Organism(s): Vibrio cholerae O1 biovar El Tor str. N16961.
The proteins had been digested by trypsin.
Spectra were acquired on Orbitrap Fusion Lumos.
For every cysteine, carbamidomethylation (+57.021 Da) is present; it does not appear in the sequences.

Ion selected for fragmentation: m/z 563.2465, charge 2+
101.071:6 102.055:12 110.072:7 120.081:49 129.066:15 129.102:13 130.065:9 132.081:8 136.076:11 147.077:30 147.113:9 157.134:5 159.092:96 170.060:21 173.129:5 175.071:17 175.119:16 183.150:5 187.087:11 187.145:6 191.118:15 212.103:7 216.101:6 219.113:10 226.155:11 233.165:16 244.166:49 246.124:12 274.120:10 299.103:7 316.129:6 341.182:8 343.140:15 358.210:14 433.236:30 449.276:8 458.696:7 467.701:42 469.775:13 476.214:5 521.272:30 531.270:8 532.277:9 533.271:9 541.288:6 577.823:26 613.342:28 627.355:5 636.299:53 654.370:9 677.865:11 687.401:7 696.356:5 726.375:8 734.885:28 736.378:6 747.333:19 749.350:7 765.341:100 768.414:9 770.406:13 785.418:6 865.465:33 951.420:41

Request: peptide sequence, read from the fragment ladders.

The 2+ precursor at m/z 563.2465 corresponds to a neutral mass of 1124.478 Da.

y-ion series, C-terminus onward, starting at 19.018 (water plus a proton):
y1 147.113: +128.095 = K
y2 244.166: +97.053 = P
y3 358.210: +114.044 = N
y4 521.272: +163.062 = Y
y5 636.299: +115.027 = D
y6 765.341: +129.042 = E
y7 951.420: +186.079 = W
Gap between the last y ion and the whole peptide (MH+): 174.07 = possibly S + S

Result: <gap 174.07>WEDYNPK, incomplete where a mass is shown.

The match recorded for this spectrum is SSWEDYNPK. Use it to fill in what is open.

174.07 Da is SS, whose residues add up to 174.064.
The peptide's calculated mass is 1124.477 Da.

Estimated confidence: confident
Peak assignments:
m/z 765.341: y6
m/z 159.092: imm. W
m/z 636.299: y5
m/z 244.166: y2
m/z 467.701: y7-17(2+)
m/z 951.420: y7
m/z 521.272: y4
m/z 147.077: a2
m/z 747.333: y6-18
m/z 175.071: b2
m/z 343.140: b3-18
m/z 358.210: y3
m/z 129.102: y1-18
m/z 102.055: imm. E
m/z 246.124: internal-SW-28
m/z 136.076: imm. Y
m/z 226.155: y2-18
m/z 274.120: internal-SW
m/z 147.113: y1
m/z 341.182: y3-17
m/z 212.103: internal-NP
m/z 316.129: internal-WE
m/z 476.214: y7(2+)
Probably co-isolated: FLPNLQTHR, charge 2, m/z 563.31; its peaks: y1 175.119, y4 541.288, y5 654.370, y6 768.414, y7 865.465